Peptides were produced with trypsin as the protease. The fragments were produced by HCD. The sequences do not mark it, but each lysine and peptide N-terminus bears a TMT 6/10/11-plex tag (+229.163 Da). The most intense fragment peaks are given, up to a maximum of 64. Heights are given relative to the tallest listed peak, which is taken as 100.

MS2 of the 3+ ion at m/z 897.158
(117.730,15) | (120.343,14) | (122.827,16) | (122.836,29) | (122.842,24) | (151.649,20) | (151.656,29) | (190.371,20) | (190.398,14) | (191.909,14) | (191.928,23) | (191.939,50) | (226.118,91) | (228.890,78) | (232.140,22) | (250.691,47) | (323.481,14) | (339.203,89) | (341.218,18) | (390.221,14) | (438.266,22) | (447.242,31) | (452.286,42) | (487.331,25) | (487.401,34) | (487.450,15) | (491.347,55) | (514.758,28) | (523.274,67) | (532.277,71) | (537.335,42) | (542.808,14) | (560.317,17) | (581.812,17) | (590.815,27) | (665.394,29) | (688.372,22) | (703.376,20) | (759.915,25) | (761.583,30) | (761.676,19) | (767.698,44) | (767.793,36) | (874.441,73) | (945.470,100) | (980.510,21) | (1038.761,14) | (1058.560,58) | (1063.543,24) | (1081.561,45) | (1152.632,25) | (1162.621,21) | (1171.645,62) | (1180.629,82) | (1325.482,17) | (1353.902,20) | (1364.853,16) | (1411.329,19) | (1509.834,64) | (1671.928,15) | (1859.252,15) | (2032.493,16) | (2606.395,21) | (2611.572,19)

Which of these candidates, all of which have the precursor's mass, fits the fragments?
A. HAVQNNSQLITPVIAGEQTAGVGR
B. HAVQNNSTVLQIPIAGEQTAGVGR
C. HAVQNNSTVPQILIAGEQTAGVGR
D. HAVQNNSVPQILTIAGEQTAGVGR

C

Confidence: very high
Ion assignments: 232.140 = y2, 560.317 = y6, 688.372 = y7, 874.441 = y9, 945.470 = y10, 1058.560 = y11, 1171.645 = y12, 1509.834 = y15, 438.266 = b2, 537.335 = b3, 665.394 = b4, 390.221 = b5²⁺, 447.242 = b6²⁺, 980.510 = b7, 1081.561 = b8, 1180.629 = b9, 590.815 = b9²⁺, 703.376 = b11²⁺, 759.915 = b12²⁺, 1063.543 = b8-H2O, 532.277 = b8-H2O²⁺, 1162.621 = b9-H2O, 581.812 = b9-H2O²⁺, 1152.632 = a9, 226.118 = internal PQ, 339.203 = internal PQI, 452.286 = internal PQIL